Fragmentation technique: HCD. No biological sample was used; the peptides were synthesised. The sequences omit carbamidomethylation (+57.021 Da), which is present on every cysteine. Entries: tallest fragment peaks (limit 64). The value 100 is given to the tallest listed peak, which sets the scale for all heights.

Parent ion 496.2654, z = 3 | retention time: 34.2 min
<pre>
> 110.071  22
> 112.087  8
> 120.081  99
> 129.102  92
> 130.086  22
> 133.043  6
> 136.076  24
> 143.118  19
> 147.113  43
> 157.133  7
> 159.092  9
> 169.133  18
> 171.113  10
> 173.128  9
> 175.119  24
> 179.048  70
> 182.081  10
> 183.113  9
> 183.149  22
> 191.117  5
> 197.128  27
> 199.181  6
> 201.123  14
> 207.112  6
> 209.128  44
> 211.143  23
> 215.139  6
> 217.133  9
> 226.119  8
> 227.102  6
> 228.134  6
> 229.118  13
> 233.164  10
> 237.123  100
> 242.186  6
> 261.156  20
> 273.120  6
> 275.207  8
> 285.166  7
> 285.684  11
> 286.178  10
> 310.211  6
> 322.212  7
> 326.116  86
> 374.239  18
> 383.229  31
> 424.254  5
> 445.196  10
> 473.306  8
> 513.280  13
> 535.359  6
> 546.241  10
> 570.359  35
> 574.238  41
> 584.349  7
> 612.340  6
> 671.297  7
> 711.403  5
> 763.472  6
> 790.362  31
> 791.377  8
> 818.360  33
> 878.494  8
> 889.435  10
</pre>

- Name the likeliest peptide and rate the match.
  RQCEPFVPVLNK (confidence 0.99)

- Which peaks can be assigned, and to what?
  120.081  F immonium
129.102  y1-H2O
147.113  y1
574.238  b4
570.359  y5
818.360  b6
790.362  a6
130.086  y1-NH3
261.156  y2
374.239  y3
513.280  y9-NH3^2+
285.684  y5^2+
445.196  b3
546.241  a4
112.087  R-NH3 immonium
473.306  y4
671.297  b5
285.166  b2
310.211  int PVL
133.043  C(cam) immonium
424.254  int PVLN